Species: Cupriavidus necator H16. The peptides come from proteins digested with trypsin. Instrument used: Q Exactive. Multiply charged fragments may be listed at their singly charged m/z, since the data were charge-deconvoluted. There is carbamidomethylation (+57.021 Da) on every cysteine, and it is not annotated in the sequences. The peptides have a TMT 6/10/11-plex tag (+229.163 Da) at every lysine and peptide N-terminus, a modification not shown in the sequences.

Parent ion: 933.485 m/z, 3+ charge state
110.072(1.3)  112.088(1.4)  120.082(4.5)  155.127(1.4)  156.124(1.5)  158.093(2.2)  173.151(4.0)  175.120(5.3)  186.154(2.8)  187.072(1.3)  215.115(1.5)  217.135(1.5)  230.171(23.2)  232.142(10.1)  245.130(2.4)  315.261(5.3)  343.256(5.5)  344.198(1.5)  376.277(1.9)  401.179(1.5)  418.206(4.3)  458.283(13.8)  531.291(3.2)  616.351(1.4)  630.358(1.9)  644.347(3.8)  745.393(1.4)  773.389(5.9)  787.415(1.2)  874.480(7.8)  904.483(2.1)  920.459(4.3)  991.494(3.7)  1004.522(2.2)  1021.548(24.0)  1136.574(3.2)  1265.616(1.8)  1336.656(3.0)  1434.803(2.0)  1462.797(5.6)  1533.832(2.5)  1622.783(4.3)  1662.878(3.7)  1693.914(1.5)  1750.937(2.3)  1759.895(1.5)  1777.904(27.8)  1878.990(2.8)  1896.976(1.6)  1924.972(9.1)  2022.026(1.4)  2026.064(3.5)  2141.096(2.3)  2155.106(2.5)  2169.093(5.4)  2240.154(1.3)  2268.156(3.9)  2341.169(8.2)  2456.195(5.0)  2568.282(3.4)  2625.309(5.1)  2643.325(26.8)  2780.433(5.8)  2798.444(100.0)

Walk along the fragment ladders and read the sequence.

Charge 3+ and m/z 933.485 put the neutral mass of the precursor at 2797.433 Da.

y ions, from the C-terminus, starting at water plus a proton (19.018):
y1 175.120: +156.102 = R
y2 232.142: +57.022 = G
y 418.206: +186.064 = a gap consistent with W, or A + D, or E + G
y 531.291: +113.085 = L/I
y 630.358: +99.067 = V
y 874.480: +244.122 = a gap consistent with F + P, or L/I + M
y 1021.548: +147.068 = F
y 1136.574: +115.026 = D
y 1265.616: +129.042 = E
y 1336.656: +71.040 = A
y 1693.914: +357.258 = K(+229.16)
y 1750.937: +57.023 = G
y 1878.990: +128.053 = a gap consistent with Q, or A + G
y 2026.064: +147.074 = F
y 2155.106: +129.042 = E
y 2341.169: +186.063 = a gap consistent with W, or A + D, or E + G
y 2456.195: +115.026 = D
From the end of the y ladder to the whole peptide (MH+): 342.25 = L/I with the terminal +229.16

b series | from N-terminus | start H+ (1.007):
b1 343.256: +342.249 = L/I with the terminal +229.16
b2 458.283: +115.027 = D
b 644.347: +186.064 = a gap consistent with W, or A + D, or E + G
b 773.389: +129.042 = E
b 920.459: +147.070 = F
b 991.494: +71.035 = A
b 1462.797: +471.303 = a gap consistent with K(+229.16) + N
b 1533.832: +71.035 = A
b 1662.878: +129.046 = E
b 1777.904: +115.026 = D
b 1924.972: +147.068 = F
b 2022.026: +97.054 = P
b 2169.093: +147.067 = F
b 2268.156: +99.063 = V

From b 991.494, y 1750.937 and the neutral mass: 57.02 = G

From these steps alone: LD[gap 186.064]EFAGGKAEDFPFVL[gap 186.064]GR. L stands for leucine or isoleucine, which have the same mass.

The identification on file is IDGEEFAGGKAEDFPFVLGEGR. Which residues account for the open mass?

186.064 Da is GE, whose residues add up to 186.064.
186.064 Da is GE, whose residues add up to 186.064.
Whole peptide: calculated 2797.433 Da, measured 2797.433.

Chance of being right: 0.99
Marked peaks:
  2798.444 parent
  1777.904 b13
  1021.548 y9
  230.171 intact tag
  458.283 b2
  232.142 y2
  1924.972 b14
  2341.169 y20
  874.480 y8
  773.389 b5
  1462.797 b10
  343.256 b1
  2169.093 b16
  315.261 a1
  175.120 y1
  2456.195 y21
  120.082 imm F
  920.459 b6
  418.206 y4
  2268.156 b17
  644.347 b4
  1662.878 b12
  991.494 b7
  2026.064 y17
  1136.574 y10
  531.291 y5
  1336.656 y12
  1878.990 y16
  2155.106 y18
  1533.832 b11
  245.130 int(FP)
  2141.096 a16
  1750.937 y14
  1004.522 y9-NH3
  158.093 y1-NH3
  904.483 y15^2
  1434.803 a10
  630.358 y6
  1265.616 y11
  1896.976 a14
  217.135 int(FP-CO)
  215.115 y2-NH3
  1759.895 b13-H2O
  344.198 int(PFV)
  401.179 y4-NH3
  1693.914 y13
  745.393 a5
  112.088 imm R-NH3
  616.351 a4
  2022.026 b15
  187.072 int(GE)